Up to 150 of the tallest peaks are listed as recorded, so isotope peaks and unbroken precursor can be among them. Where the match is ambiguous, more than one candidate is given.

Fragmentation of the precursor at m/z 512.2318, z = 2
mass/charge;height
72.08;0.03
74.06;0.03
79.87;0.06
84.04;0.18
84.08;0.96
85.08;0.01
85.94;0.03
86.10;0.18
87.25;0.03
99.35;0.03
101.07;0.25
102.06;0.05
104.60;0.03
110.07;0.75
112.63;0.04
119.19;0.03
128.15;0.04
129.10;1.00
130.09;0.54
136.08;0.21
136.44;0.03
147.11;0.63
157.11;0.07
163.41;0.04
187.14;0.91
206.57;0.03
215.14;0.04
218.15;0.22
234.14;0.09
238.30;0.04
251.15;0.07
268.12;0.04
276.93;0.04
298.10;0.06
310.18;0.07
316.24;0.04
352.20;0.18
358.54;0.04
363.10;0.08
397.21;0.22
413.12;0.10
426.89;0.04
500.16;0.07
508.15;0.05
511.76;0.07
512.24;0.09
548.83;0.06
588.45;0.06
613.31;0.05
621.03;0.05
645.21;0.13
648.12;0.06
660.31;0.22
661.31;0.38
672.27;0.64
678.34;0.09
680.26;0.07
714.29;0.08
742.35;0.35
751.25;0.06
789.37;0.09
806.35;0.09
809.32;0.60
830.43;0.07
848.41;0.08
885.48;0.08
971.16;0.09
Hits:
* TLHC(+57.02)DSYK [firm]
Modifications: carbamidomethylation on C4; Molecular formula: C43H66N12O15S; Precursor error: -0.1 ppm; Order not shown by the fragments: T1-L2, C4-D5
What each peak is: a1 (74.06); K-NH3 immonium (84.08); K-NH3 immonium isotope (85.08); L/I immonium (86.10); H immonium (110.07); y1-H2O (129.10); y1-NH3 (130.09); Y immonium (136.08); y1 (147.11); a2 (187.14); b2 (215.14); LH internal (251.15); HC(+57.02) internal (298.10); y2 (310.18); b3 (352.20); C(+57.02)DS internal (363.10); y3 (397.21); HC(+57.02)D internal (413.12); HC(+57.02)DS internal (500.16); precursor(2+) (512.24); y5 (672.27); b6 (714.29); y6 (809.32)

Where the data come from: Sample: Schistosoma mansoni. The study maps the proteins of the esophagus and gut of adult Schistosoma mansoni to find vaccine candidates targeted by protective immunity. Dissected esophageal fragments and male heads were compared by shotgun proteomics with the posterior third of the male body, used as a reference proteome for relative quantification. Experimental condition: material: esophageal fragment; time: adult, 45 days after mouse infection. Proteins were cut into peptides with trypsin.